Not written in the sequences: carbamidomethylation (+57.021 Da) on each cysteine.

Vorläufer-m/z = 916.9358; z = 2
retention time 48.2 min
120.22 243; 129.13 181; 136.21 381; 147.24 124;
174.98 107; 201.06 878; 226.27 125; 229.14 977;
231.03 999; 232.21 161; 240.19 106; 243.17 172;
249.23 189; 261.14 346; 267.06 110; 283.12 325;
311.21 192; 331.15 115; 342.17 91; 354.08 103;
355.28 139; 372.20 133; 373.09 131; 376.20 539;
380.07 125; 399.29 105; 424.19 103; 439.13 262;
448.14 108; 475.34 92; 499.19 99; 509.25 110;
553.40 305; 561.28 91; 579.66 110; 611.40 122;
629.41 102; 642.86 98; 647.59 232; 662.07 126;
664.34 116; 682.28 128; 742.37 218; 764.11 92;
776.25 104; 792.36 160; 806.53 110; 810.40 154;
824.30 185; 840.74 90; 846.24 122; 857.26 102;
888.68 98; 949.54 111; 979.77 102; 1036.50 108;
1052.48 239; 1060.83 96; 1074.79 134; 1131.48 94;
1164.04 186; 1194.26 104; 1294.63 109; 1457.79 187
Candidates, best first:
1. DIFYIENQKEYENK [very high, 99%]
Modifications: none
Chemical formula: C83H121N19O28
Cleavages seen: 9 of 13
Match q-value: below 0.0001
From protein: Phosphorylated adapter RNA export protein (PHAX, Q9H814)
Location: 306-319
Organism: Homo sapiens
Measured neutral mass: 1831.857 Da
Stretches of unproven order: D1-I2, I5-E6, N7-Q8, Y11-E12
Interpreted peaks: b2 = 229.14 | a2 = 201.06 | b3 = 376.20 | Y immonium = 136.21 | y2 = 261.14 | y4 = 553.40 | F immonium = 120.22 | y8 = 1052.48 | y11 = 1457.79 | y1-H2O = 129.13 | y2-H2O = 243.17 | y6-H2O = 792.36 | y6 = 810.40 | y3-H2O = 372.20 | y5 = 682.28 | y1 = 147.24 | y5-H2O = 664.34 | y10 = 1294.63

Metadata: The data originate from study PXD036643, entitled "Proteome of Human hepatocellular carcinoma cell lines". Derived from Homo sapiens. Cells lysed in T-PER with sonication, FASP trypsin digestion, high-pH reversed-phase tip fractionation into six fractions; nanoLC C18 80-min gradient on Orbitrap Fusion Lumos, DDA with HCD and ion-trap MS2. Recorded for this sample: run type: fraction series; strain: HCCLM3; material: cultured cells; health: hepatocellular carcinoma; medium: DMEM with 10% fetal bovine serum; extract: whole-cell lysate tryptic peptides, high-pH reversed-phase fractionated; fraction: 2. The proteins were cleaved with trypsin. Note that fragmentation was by HCD. The fragment scans are low resolution (about ±0.5 m/z).